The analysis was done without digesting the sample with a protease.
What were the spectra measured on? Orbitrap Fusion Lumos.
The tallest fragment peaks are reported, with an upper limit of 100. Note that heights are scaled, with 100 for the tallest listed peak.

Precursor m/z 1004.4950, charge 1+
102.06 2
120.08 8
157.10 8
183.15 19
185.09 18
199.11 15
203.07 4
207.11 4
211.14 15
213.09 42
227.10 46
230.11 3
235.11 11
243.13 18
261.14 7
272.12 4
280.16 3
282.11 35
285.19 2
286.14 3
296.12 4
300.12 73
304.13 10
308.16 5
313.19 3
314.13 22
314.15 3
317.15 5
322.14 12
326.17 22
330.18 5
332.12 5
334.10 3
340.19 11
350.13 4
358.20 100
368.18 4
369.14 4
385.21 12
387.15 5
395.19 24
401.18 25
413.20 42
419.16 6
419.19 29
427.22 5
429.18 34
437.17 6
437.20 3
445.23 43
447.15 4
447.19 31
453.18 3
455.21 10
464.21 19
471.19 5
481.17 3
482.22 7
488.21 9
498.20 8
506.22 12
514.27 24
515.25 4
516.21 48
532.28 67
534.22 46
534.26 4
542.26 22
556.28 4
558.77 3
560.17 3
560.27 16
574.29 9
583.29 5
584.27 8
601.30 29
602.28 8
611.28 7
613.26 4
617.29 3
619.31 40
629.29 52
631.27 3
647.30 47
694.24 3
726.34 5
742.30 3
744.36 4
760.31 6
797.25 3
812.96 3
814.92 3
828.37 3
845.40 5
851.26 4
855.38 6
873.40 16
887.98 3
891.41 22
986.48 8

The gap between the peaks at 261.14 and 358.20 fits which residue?
The gap amounts to 97.06; the matching residue is proline (P) at residue mass 97.05.

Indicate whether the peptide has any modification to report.
No, there is none to report.

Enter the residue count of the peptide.
9 amino acid residues.

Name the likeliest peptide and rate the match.
LPDSFSPEL (99%)

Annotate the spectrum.
y2	261.14
y3	358.20
y4	445.23
y8	891.41
b2	211.14
b3	326.17
b4	413.20
b5	560.27
b6	647.30
b7	744.36
b8	873.40
y2-18	243.13
y3-18	340.19
y4-18	427.22
y5-18	574.29
b4-18	395.19
b5-18	542.26
b6-18	629.29
b7-18	726.34
b8-18	855.38
a2	183.15
a4	385.21
a5	532.28
a6	619.31
a8	845.40
parent-18	986.48
internal-PDS-18	282.11
internal-SPE-18	296.12
internal-PDS	300.12
internal-SFS-18	304.13
internal-SPE	314.13
internal-SFS	322.14
internal-DSF-18	332.12
internal-DSF	350.13
internal-SFSP	419.19
internal-DSFS	437.17
internal-PDSF	447.19
internal-PDSFS	534.22
internal-PDSFSP	631.27
imm(E)	102.06
imm(F)	120.08

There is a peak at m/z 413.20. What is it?
m/z 413.20, ion b4, the first 4 residues (LPDS), charge 1+.

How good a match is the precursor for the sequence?
We calculate m/z 1004.4935, so the error is +1.5 ppm.

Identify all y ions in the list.
y2, y3, y4 and y8.

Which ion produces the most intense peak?
The peak at m/z 358.20 belongs to y3, i.e. the last 3 residues (PEL), charge 1+.